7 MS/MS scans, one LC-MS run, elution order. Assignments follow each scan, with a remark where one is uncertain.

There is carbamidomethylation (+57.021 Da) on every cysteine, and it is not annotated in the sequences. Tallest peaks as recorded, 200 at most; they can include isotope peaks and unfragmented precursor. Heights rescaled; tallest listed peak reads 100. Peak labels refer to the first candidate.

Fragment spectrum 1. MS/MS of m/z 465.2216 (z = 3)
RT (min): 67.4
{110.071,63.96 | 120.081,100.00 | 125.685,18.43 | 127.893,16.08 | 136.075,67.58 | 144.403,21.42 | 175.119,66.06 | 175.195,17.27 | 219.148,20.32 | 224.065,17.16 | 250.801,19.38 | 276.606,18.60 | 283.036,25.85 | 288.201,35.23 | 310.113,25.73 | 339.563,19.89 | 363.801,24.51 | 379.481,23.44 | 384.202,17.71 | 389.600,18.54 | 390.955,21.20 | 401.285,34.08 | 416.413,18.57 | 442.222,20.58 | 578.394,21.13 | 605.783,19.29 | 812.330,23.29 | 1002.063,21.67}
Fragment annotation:
175.119: y_1
288.201: y_2
401.285: y_3
310.113: b_3
110.071: immonium H
120.081: immonium F
136.075: immonium Y
Ranked matches: {"GDHYFNSGDLLR": "very likely, 90%"}
Theoretical neutral mass: 1392.6422 Da | Cleavages seen: 4 of 11 | Protein: long-chain-fatty-acid--CoA ligase (LOC115579707, A0A671Y3E7) | Organism: Sparus aurata | Residues whose order the peaks leave open: G1-H3, Y4-D9

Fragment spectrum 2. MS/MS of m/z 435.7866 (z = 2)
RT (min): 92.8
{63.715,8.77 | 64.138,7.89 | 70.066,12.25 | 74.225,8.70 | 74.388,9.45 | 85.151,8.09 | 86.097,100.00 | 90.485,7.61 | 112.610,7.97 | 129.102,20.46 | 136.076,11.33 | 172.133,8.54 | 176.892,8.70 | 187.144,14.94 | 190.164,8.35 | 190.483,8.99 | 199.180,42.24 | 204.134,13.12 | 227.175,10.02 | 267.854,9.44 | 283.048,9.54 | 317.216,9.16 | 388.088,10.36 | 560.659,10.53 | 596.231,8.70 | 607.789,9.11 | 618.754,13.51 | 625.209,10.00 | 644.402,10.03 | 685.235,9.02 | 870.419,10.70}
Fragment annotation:
204.134: y_2
317.216: y_3
644.402: y_6
227.175: b_2
129.102: y_1-H2O
199.180: a_2
86.097: immonium L/I
Ranked matches: {"LLIDVIGK": "very likely, 90%"}
Theoretical neutral mass: 869.5586 Da | Cleavages seen: 3 of 7 | Protein: 2-amino-3-carboxymuconate-6-semialdehyde decarboxylase (ACMSD, A0A671VSR5) | Organism: Sparus aurata | Residues whose order the peaks leave open: I3-V5, G7-K8

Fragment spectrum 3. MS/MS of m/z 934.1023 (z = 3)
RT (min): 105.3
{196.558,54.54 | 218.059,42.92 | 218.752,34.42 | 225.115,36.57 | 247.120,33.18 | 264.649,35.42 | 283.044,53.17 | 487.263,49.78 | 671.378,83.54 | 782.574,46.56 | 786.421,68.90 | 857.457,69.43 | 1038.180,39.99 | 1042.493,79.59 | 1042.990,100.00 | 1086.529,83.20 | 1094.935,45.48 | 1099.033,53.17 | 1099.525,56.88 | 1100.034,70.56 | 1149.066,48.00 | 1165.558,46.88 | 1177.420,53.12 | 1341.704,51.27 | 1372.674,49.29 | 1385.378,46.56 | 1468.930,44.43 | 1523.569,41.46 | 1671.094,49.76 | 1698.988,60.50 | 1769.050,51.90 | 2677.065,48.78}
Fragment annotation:
487.263: y_4
786.421: y_6
857.457: y_7
1341.704: y_11
1042.493: y_18 2+
1099.033: y_19 2+
1042.990: y_18 2+ M+1
1099.525: y_19 2+ M+1
1100.034: y_19 2+ M+2
Ranked matches: {"SAGCEVIGCSVDSHFSHLAWINTPR": "very likely, 90%"}
Theoretical neutral mass: 2799.2857 Da | Cleavages seen: 6 of 24 | Protein: Peroxiredoxin-1 (prdx2, A0A671XQC7) | Organism: Sparus aurata | Residues whose order the peaks leave open: S1-V6, G8-H14, F15-L18, W20-I21, N22-R25

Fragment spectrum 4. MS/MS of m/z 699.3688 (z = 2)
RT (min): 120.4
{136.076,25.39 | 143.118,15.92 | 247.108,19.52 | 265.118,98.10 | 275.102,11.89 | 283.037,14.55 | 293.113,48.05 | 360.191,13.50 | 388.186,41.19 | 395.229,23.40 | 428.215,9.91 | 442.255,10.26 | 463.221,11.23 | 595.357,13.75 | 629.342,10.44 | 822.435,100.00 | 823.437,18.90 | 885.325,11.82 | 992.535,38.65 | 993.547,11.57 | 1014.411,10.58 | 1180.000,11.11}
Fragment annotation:
395.229: y_3
822.435: y_8
992.535: y_10
293.113: b_2
463.221: b_4
275.102: b_2-H2O
388.186: b_3-H2O
265.118: a_2
136.076: immonium Y
823.437: y_8 M+1
Ranked matches: {"EYLGIGGLAEFTK": "very likely, 90%"}
Theoretical neutral mass: 1396.7238 Da | Cleavages seen: 5 of 12 | Protein: Aspartate aminotransferase (GOT2, A0A671UCE4) | Organism: Sparus aurata | Residues whose order the peaks leave open: E1-Y2, G6-E10, F11-K13

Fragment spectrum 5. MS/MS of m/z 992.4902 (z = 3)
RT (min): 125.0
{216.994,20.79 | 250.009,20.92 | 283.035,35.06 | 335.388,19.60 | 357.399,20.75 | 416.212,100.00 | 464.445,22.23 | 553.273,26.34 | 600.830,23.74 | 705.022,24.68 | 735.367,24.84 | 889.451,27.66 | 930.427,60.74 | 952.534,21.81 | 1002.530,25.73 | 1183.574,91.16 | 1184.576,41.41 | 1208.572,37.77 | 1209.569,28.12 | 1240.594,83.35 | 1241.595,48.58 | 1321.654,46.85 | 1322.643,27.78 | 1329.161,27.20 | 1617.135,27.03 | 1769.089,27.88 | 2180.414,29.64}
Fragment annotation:
416.212: y_4
553.273: y_5
930.427: y_8
1183.574: y_11
1240.594: y_12
1208.572: b_13
1321.654: b_14
1329.161: b_27 2+
1184.576: y_11 M+1
1209.569: b_13 M+1
1241.595: y_12 M+1
Ranked matches: {"DGFPAVLGHEGAGIVESVGPGVTEFHPGDK": "very likely, 90%"}
Theoretical neutral mass: 2974.4461 Da | Cleavages seen: 8 of 29 | Protein: Alcohol dehydrogenase 1 (LOC115566466, A0A671WN04) | Organism: Sparus aurata | Residues whose order the peaks leave open: D1-G13, V15-V18, P20-V22, T23-F25, G28-K30

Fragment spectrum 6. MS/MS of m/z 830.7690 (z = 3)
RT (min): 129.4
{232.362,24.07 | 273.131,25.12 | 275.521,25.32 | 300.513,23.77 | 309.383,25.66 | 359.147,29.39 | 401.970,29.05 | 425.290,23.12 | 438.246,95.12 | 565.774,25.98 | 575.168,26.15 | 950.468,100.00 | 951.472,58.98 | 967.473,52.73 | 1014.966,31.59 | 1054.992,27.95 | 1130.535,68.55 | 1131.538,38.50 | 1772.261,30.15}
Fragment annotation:
438.246: y_4
950.468: y_10
967.473: b_10
1130.535: b_11
951.472: y_10 M+1
1131.538: b_11 M+1
Ranked matches: {"SPDEGAITPVYLALLPAGATDPHGK": "toss-up, 60%"}

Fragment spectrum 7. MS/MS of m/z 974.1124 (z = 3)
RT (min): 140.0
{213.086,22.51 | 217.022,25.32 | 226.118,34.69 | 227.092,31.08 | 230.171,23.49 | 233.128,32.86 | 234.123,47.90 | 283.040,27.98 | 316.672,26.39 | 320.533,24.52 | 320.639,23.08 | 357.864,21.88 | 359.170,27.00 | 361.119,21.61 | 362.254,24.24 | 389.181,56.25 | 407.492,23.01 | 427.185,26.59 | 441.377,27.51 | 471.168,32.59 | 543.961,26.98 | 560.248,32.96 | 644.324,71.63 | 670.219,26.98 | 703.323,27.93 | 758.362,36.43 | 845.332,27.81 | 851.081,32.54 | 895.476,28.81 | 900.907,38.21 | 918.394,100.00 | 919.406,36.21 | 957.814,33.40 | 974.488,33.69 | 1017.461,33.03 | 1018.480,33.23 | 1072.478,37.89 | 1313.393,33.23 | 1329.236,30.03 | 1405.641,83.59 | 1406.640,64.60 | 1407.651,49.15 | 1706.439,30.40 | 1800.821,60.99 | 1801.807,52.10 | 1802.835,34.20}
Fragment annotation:
644.324: y_6
758.362: y_7
918.394: y_8
1017.461: y_9
1405.641: y_12
703.323: y_12 2+
359.170: b_3
560.248: b_5-NH3
1018.480: b_9-H2O
234.123: a_2
389.181: PYQ internal
427.185: PEEA internal
1406.640: y_12 M+1
1407.651: y_12 M+2
Ranked matches: {"NFPAFFSPQSGFTSPYQVCNPEEAAK": "toss-up, 60%"}

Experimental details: Material from Sparus aurata was analysed. Label-free shotgun proteomics of gilthead seabream liver to characterise the hepatic stress response. Three separate trials (overcrowding, repeated net handling with air exposure, and hypoxia) each compared a control group with a challenged group in triplicate tanks, with two fish sampled per tank. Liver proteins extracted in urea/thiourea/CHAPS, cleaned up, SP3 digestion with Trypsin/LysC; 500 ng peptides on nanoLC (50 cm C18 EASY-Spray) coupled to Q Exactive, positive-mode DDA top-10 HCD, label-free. Enzymatic digestion was performed using trypsin. Spectra from Q Exactive.